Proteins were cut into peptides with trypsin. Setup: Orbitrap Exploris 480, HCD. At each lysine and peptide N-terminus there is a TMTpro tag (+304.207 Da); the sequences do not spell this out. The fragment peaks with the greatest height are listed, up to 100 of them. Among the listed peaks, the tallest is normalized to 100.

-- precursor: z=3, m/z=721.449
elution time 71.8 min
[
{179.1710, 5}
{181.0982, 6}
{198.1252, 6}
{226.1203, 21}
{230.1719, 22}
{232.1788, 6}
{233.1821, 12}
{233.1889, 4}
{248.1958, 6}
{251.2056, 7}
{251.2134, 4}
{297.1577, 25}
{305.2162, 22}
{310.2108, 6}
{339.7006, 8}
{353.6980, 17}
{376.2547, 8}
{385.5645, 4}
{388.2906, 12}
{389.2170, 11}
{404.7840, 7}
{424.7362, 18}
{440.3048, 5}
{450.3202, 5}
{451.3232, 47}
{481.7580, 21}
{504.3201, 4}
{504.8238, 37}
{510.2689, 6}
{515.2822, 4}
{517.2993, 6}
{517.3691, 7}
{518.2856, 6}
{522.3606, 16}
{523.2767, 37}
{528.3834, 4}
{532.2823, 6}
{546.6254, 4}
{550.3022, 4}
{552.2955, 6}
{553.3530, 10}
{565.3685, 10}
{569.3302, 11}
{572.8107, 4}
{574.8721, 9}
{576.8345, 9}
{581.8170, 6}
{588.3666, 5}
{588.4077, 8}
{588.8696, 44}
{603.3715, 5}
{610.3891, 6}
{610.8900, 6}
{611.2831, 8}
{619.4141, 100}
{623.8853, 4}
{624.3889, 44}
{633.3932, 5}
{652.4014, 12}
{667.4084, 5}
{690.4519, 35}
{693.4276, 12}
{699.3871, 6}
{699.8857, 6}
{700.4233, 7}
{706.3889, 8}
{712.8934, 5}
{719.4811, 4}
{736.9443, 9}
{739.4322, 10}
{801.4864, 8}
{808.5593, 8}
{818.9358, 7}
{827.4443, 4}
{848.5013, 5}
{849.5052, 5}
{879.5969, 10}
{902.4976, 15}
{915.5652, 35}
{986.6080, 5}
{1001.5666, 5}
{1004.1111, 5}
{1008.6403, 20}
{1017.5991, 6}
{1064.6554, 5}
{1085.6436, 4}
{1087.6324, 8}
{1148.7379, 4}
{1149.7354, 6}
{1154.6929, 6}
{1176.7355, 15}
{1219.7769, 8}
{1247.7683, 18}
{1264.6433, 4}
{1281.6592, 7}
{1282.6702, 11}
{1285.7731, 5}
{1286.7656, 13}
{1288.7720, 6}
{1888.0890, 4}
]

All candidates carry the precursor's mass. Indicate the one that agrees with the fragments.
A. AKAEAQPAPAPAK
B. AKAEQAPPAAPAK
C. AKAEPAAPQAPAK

Chosen: C (AKAEPAAPQAPAK).

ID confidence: 99%
Peak identities:
| m/z | ion |
|---|---|
| 619.41 | y3 |
| 451.32 | y1 |
| 588.87 | b6^2 |
| 624.39 | b7^2 |
| 504.82 | b4^2 |
| 915.57 | y6 |
| 690.45 | y4 |
| 297.16 | int. APQ |
| 305.22 | tag ion |
| 226.12 | int. PQ |
| 1008.64 | b4 |
| 1247.77 | b7 |
| 522.36 | y2 |
| 1176.74 | b6 |
| 879.60 | b3 |
| 553.35 | b5^2 |
| 736.94 | b9^2 |
| 376.25 | b1 |
| 1219.78 | a7 |
| 801.49 | y5-17 |
| 808.56 | b2 |
| 404.78 | b2^2 |
| 310.21 | y3^2 |
| 198.13 | int. PQ-28 |
| 1154.69 | y9 |
| 1149.74 | a6 13C |
| 633.39 | int. KAE |
| 986.61 | y7 |
| 440.30 | b3^2 |
| 1148.74 | a6 |